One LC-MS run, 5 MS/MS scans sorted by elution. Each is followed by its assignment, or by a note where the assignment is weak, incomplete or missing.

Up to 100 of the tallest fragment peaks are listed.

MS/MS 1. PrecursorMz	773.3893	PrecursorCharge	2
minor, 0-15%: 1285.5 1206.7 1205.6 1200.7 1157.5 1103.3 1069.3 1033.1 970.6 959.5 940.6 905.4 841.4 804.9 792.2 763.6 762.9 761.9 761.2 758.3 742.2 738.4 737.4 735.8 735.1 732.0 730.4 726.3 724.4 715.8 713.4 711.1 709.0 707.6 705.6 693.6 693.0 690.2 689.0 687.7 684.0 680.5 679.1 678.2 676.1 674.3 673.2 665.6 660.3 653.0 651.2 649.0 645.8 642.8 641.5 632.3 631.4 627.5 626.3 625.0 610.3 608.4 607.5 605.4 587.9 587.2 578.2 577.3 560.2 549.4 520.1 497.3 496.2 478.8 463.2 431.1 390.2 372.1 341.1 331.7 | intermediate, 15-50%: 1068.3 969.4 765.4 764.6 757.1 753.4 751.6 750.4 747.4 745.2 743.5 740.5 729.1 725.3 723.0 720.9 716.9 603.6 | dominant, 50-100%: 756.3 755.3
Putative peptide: NLLHVTDTGVGM[+31.9898]TR, probability 85%
Modified residues: dioxidation on M12
Calculated mass: 1544.7617 Da
Cleavages seen: 6 of 13
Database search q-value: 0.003
Protein: Endoplasmin (HSP90B1, P14625)
Identified fragments:
mz,ion
496.2,y4
753.4,y7
969.4,y9
1068.3,y10
1205.6,y11
603.6,y11++
341.1,b3
577.3,b5
678.2,b6
560.2,b5-NH3
660.3,b6-H2O
549.4,a5
764.6,p-H2O++
679.1,b6 M+1
970.6,y9 M+1
1069.3,y10 M+1

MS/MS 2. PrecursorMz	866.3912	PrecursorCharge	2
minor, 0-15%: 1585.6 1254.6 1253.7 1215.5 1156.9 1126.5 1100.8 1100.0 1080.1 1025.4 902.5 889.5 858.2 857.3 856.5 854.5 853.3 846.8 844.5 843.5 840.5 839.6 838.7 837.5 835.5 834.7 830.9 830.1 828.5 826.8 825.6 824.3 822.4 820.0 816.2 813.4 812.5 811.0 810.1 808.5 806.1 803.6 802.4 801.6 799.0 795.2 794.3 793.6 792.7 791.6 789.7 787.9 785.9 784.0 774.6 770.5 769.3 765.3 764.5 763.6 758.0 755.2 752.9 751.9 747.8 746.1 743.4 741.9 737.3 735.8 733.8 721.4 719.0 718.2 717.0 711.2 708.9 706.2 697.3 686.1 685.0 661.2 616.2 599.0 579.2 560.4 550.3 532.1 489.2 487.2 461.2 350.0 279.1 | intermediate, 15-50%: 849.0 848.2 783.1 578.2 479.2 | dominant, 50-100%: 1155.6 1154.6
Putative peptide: M[+31.9898]DAEVPDVNIEGPDAK, probability 90%
Modified residues: dioxidation on M1
Calculated mass: 1730.7669 Da
Cleavages seen: 5 of 15
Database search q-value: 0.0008
Protein: Neuroblast differentiation-associated protein AHNAK (AHNAK, Q09666)
Identified fragments:
mz,ion
843.5,y8
1154.6,y11
1253.7,y12
279.1,b2
479.2,b4
578.2,b5
889.5,b8
1585.6,b15
461.2,b4-H2O
560.4,b5-H2O
550.3,a5
857.3,p-H2O++
579.2,b5 M+1
1155.6,y11 M+1
1254.6,y12 M+1

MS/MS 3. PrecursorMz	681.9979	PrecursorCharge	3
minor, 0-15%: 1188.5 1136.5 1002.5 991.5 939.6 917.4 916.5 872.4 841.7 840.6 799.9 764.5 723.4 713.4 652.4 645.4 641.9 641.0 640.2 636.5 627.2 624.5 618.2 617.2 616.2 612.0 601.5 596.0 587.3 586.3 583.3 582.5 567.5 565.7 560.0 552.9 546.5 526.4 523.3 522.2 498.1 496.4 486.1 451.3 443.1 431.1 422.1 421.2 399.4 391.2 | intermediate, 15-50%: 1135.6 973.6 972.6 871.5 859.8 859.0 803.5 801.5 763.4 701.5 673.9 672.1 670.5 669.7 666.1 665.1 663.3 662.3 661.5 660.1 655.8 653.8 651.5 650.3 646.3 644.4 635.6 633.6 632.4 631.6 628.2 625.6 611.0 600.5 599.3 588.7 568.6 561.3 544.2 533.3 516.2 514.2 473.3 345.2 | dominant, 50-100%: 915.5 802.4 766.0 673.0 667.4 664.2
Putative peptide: VDIDAPDVDVHGPDW[+15.9949]HLK, probability 55%; else VDIDAPDVDVHGPDWH[+15.9949]LK, probability 15%
The fragments leave the site open.
Identified fragments (top candidate):
mz,ion
599.3,y4
552.9,y9++
660.1,y11++
766.0,y13++
801.5,y14++
859.0,y15++
915.5,y16++
443.1,b4
514.2,b5
723.4,b14++

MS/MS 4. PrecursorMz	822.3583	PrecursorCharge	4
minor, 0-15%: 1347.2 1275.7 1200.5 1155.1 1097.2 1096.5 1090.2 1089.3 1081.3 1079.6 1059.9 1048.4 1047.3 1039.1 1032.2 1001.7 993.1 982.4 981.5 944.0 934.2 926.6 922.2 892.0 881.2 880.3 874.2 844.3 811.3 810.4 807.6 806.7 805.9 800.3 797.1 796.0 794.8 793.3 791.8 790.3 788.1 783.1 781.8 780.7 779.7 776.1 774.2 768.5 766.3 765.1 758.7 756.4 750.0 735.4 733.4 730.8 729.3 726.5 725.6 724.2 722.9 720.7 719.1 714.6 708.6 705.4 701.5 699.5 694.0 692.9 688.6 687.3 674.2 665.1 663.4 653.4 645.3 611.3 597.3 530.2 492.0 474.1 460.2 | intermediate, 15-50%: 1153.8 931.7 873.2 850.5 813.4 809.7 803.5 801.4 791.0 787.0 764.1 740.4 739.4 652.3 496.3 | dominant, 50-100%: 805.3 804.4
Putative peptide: M[+15.9949]TVAHM[+31.9898]WFDNQIHEADTTENQSGVSFDK, probability 15%; else MTVAHM[+15.9949]W[+31.9898]FDNQIHEADTTENQSGVSFDK, probability 10%; else M[+15.9949]TVAHMW[+31.9898]FDNQIHEADTTENQSGVSFDK, probability 10%
The fragments leave the site open.
Identified fragments (top candidate):
mz,ion
496.3,y4
652.3,y6
739.4,y7
981.5,y9
750.0,y14++
1153.8,b19++
982.4,y9 M+1

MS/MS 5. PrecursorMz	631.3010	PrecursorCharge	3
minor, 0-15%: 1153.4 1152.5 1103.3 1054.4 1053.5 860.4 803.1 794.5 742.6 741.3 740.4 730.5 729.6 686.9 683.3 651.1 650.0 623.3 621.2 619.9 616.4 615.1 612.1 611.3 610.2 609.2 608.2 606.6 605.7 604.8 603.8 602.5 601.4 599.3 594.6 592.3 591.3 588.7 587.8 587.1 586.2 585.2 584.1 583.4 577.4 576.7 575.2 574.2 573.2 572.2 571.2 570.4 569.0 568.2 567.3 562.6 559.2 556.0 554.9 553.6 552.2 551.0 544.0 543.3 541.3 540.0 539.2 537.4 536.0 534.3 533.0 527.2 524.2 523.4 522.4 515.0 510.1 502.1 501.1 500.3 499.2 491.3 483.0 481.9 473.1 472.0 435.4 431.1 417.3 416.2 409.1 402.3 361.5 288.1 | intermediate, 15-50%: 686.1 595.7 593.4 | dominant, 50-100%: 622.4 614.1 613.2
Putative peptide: FGVEQDVDM[+31.9898]VFASFIR, probability 40%
Identified fragments:
mz,ion
435.4,y3
522.4,y4
593.4,y5
740.4,y6
1053.5,b9
527.2,b9++
1152.5,b10
576.7,b10++
686.1,b12++
729.6,b13++
1054.4,b9 M+1
1153.4,b10 M+1

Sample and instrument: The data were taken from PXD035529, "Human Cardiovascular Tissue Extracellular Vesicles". Sample details: organism: Homo sapiens; material: carotid artery tissue extracellular vesicles. The protein sample was treated with trypsin for digestion. Instrument: Orbitrap Fusion Lumos, CID. Fragment m/z values are accurate only to about 0.5.